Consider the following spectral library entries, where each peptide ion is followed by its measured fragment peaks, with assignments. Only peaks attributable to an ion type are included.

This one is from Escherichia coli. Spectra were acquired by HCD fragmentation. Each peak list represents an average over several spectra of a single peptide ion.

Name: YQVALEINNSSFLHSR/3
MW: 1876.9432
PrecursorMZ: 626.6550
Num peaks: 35
136.077 100 Y immonium
143.119 6 VA-CO internal
157.135 19 AL-CO internal
171.114 12 VA internal
175.121 11 y1+
185.130 17 AL internal
262.153 14 y2+
264.137 4 a2+
275.105 16 b2-NH3+
284.199 8 VAL internal
292.132 62 b2+
314.173 15 ALE internal
391.201 10 b3+
399.213 21 y3+
413.244 9 VALE internal
512.300 12 y4+
531.263 6 y9++
587.806 7 y10++
643.324 5 y11-H2O++
643.818 5 y11-NH3++
652.327 5 y11++
659.367 11 y5+
708.871 5 y12++
744.393 6 y13++
746.398 20 y6+
793.923 4 y14++
833.433 20 y7+
930.452 4 y8-NH3+
947.477 19 y8+
1044.497 9 y9-NH3+
1061.520 39 y9+
1157.583 5 y10-NH3+
1174.606 18 y10+
1286.627 4 y11-NH3+
1303.651 10 y11+
Confidence in the match: confident

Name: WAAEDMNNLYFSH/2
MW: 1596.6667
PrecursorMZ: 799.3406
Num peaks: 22
110.072 29 H immonium
120.081 23 F immonium
136.076 18 Y immonium
156.077 64 y1+
159.092 100 W immonium
201.087 11 AE internal
225.098 14 y2-H2O+
230.129 69 a2+
243.109 46 y2+
258.123 79 b2+
316.113 12 AED internal
342.177 8 NNL internal
390.176 41 y3+
553.240 37 y4+
666.323 12 y5+
780.367 9 y6+
894.410 13 y7+
1025.450 12 y8+
1140.475 15 y9+
1269.521 9 y10+
1340.559 19 y11+
1411.592 10 y12+
Confidence in the match: confident

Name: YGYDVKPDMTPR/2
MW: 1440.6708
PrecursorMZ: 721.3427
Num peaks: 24
136.076 54 Y immonium
175.119 12 y1+
221.092 15 b2+
228.170 6 VK internal
255.144 6 y2-NH3+
272.171 7 y2+
336.119 11 GYD internal
348.121 15 DMT internal
384.153 6 b3+
422.720 6 y7++
435.186 13 GYDV internal
461.206 72 b8-NH3++
499.181 39 b4+
504.257 29 y4+
529.769 6 y9++
570.255 16 a5+
598.248 10 b5+
611.300 10 y10++
639.810 13 y11++
716.338 100 y6+
844.433 40 y7+
938.420 6 b8+
943.502 18 y8+
1058.526 13 y9+
Confidence in the match: confident